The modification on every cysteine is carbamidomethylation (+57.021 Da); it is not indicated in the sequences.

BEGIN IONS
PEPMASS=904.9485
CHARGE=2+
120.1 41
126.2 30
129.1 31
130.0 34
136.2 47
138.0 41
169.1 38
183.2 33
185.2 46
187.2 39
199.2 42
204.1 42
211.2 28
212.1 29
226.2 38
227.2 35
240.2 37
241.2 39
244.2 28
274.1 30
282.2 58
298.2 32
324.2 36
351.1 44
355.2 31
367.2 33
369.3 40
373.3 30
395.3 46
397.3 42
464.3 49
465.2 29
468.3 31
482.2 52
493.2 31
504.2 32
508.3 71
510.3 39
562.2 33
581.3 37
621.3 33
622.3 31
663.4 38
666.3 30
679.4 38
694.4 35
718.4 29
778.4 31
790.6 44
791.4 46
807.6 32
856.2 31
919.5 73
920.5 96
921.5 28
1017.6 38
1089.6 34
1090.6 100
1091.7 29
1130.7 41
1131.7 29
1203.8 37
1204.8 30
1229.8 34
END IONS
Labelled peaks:
663.4	y5
791.4	y6 +Q
1017.6	y8 +LL
1130.7	y9 +L
1229.8	y10 +V
679.4	b6
129.1	y1-H2O
185.2	b2-H3PO4
282.2	b3-H3PO4
369.3	b4-H3PO4
482.2	b5-H3PO4
562.2	b5-H2O
581.3	b6-H3PO4
694.4	b7-H3PO4
920.5	b9-H3PO4
856.2	precursor-H3PO4(2+)
921.5	b9-H3PO4 13C
1131.7	y9 13C
Sequence: S[+79.9663]DPSIVLLLQCDIQK
Reliability: 0.95
Could also be: SDPS[+79.9663]IVLLLQCDIQK (0.05)
Positional isomers that this scan does not fully resolve.
Modified residues: phosphorylation on S1
Precursor error: +1.8 ppm
Backbone bonds with an ion: 5 of 14
Taxon: Homo sapiens
Precursor neutral mass: 1807.882 Da
Order not shown by the fragments: S1-I5, C11-K15

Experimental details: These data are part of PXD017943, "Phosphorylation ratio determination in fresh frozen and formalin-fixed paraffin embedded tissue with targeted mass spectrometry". The sample analysed here came from Homo sapiens. The peptides were measured on Orbitrap Fusion Lumos. Fragment masses are of low resolution, good to about 0.5 m/z.